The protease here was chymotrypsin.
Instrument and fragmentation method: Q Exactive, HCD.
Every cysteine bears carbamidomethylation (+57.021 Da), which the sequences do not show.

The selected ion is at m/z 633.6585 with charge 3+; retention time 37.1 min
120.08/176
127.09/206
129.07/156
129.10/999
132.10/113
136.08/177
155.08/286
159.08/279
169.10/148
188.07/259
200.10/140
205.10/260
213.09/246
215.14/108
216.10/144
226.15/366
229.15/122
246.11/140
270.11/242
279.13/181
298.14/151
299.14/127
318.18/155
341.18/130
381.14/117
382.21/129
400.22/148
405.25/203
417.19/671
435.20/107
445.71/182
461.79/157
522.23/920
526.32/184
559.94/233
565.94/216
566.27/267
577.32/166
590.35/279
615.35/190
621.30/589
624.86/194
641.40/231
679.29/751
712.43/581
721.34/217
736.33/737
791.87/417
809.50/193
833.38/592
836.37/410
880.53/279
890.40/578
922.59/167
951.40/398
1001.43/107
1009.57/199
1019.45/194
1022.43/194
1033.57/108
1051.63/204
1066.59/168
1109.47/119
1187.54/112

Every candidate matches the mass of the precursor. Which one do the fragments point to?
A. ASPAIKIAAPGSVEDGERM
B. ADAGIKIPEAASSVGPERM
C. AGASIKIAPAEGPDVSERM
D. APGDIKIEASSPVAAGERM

C. b and y ions matched: 2 for A, 1 for B, 19 for C and 2 for D.

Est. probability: 0.99
Interpreted peaks: 435.20 = y3 | 522.23 = y4 | 621.30 = y5 | 736.33 = y6 | 833.38 = y7 | 417.19 = y7++ | 890.40 = y8 | 445.71 = y8++ | 1019.45 = y9 | 1187.54 = y11 | 129.07 = b2 | 200.10 = b3 | 400.22 = b5 | 641.40 = b7 | 712.43 = b8 | 405.25 = b9++ | 880.53 = b10 | 1009.57 = b11 | 1066.59 = b12 | 1001.43 = y9-H2O | 382.21 = b5-H2O | 127.09 = GP-CO internal | 155.08 = GP internal | 159.08 = AS internal | 169.10 = AP internal | 213.09 = PD internal | 216.10 = GAS internal | 270.11 = GPD internal | 298.14 = PAE internal